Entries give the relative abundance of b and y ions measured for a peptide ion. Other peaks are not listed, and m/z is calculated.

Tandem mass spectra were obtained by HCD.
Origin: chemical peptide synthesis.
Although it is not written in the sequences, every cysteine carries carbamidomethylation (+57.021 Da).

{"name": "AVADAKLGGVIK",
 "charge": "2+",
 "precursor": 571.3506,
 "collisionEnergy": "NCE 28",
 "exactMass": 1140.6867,
 "masses": [147.113, 171.113, 242.150, 260.197, 357.177, 357.747, 359.265, 392.222, 393.266, 416.287, 428.214, 441.756, 450.779, 473.308, 486.298, 535.832, 556.309, 586.392, 669.393, 714.487, 726.414, 783.436, 785.524, 882.504, 900.551, 971.588, 995.588, 1070.657],
 "heights": [262, 499, 106, 151, 123, 17, 8, 2, 154, 28, 78, 18, 171, 162, 999, 246, 36, 260, 71, 178, 18, 30, 218, 174, 234, 619, 97, 9],
 "annotation": ["y1", "b2", "b3", "y2", "b4", "y7 2+", "y3", "b9 2+", "y8 2+", "y4", "b5", "b10 2+", "y9 2+", "y5", "y10 2+", "y11 2+", "b6", "y6", "b7", "y7", "b8", "b9", "y8", "b10", "y9", "y10", "b11", "y11"]}

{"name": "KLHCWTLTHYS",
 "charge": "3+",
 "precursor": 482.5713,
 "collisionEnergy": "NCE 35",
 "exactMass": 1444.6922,
 "masses": [106.050, 190.126, 242.186, 269.113, 270.142, 310.656, 363.181, 379.245, 406.172, 413.705, 470.247, 507.220, 520.771, 534.234, 539.276, 589.300, 602.764, 620.304, 659.306, 721.352, 725.355, 826.403, 907.431, 939.487, 1040.535, 1067.462],
 "heights": [254, 120, 160, 859, 75, 55, 307, 548, 999, 263, 138, 643, 150, 26, 260, 158, 87, 424, 46, 423, 53, 74, 59, 62, 157, 57],
 "annotation": ["y1", "b3 2+", "b2", "y2", "b4 2+", "y5 2+", "b5 2+", "b3", "y3", "b6 2+", "b7 2+", "y4", "b8 2+", "y8 2+", "b4", "b9 2+", "y9 2+", "y5", "y10 2+", "y6", "b5", "b6", "y7", "b7", "b8", "y8"]}

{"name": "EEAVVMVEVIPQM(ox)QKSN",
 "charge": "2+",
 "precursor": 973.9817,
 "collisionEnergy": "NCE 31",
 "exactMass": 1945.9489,
 "masses": [220.093, 259.092, 330.130, 348.188, 429.198, 476.246, 528.266, 623.282, 659.307, 751.340, 758.375, 848.393, 887.418, 961.477, 986.486, 1060.546, 1099.570, 1189.588, 1288.657, 1419.697, 1518.766],
 "heights": [5, 65, 252, 53, 268, 40, 170, 62, 169, 13, 97, 999, 185, 192, 80, 46, 13, 117, 73, 80, 36],
 "annotation": ["y2", "b2", "b3", "y3", "b4", "y4", "b5", "y5", "b6", "y6", "b7", "y7", "b8", "y8", "b9", "y9", "b10", "y10", "y11", "y12", "y13"]}